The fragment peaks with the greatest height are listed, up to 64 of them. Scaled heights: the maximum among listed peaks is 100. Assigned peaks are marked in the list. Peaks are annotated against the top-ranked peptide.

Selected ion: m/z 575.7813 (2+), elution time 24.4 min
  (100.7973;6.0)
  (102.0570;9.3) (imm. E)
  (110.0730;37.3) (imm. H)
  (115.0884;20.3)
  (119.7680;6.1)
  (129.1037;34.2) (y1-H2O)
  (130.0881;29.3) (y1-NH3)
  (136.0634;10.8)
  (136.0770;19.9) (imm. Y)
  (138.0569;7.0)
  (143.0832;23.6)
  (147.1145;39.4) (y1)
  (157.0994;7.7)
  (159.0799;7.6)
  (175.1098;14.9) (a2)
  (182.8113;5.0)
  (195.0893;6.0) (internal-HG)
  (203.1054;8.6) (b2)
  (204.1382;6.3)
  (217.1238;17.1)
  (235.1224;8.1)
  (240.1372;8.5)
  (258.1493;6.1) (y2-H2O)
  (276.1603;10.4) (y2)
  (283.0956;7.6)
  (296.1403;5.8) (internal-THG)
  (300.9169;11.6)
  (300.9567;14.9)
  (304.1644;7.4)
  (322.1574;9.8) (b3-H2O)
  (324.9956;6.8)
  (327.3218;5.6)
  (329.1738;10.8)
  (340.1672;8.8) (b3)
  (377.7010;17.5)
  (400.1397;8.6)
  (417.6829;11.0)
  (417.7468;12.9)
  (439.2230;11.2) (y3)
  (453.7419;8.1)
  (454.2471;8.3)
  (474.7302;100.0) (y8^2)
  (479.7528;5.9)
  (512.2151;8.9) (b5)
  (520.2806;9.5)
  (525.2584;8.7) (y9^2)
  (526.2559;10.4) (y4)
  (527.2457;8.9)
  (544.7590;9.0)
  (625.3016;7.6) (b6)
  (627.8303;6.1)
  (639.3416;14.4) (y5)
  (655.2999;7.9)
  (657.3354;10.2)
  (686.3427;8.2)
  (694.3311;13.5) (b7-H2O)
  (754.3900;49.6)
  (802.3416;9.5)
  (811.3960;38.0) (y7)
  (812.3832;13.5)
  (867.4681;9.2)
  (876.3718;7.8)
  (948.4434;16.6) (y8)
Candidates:
#1 TTHGDISYEK (confidence 99%)
Modifications: none | Explained intensity: 53% | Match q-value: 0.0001 | Neutral mass: 1149.548 Da | Order taken from the database: G4-D5

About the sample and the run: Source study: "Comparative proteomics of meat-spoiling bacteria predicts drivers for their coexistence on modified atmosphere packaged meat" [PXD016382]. enzyme=trypsin. Peptides were fragmented with HCD and the spectra were recorded on Q Exactive HF-X.